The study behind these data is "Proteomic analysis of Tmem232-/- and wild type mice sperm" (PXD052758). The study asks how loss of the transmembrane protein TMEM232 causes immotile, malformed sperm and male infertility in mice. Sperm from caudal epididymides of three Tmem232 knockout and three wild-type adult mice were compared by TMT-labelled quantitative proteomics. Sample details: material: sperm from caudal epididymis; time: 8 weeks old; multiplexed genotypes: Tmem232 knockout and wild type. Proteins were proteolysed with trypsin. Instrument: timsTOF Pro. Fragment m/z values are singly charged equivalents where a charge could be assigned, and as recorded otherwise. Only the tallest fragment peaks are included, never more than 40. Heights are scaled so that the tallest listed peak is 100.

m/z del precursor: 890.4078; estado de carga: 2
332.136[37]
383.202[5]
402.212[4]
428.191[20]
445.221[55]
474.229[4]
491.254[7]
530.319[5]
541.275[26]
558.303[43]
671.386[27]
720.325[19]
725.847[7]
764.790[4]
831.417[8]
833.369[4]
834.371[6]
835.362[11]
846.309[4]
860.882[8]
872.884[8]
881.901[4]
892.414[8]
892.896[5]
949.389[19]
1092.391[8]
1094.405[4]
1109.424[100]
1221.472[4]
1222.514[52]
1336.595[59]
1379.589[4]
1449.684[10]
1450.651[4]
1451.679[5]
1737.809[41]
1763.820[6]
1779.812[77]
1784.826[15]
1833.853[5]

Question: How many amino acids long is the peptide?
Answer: 14 amino acid residues.

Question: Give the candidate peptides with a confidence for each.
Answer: C[Carbamidomethyl]K[Carbamyl]ILIC[Carbamidomethyl]DNNDQTSR
Chance of being right: 0.90
Could also be: none in contention

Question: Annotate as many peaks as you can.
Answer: 1109.424 (y9) | 1779.812 (parent) | 445.221 (b3) | 1222.514 (y10) | 558.303 (b4) | 332.136 (b2) | 671.386 (b5) | 541.275 (b4-NH3) | 428.191 (b3-NH3) | 949.389 (y8) | 720.325 (y6) | 831.417 (b6) | 1092.391 (y9-NH3) | 491.254 (y4) | 834.371 (y7) | 881.901 (parent-NH3^2) | 474.229 (y4-NH3)

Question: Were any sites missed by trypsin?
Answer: None were missed.

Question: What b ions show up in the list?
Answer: b2, b3, b4, b5 and b6.

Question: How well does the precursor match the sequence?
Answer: The m/z calculates to 890.4093, so the error is -1.6 ppm.

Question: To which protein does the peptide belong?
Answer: CUB and zona pellucida-like domain-containing protein 1 (Cuzd1, P70412), residues 498 to 511.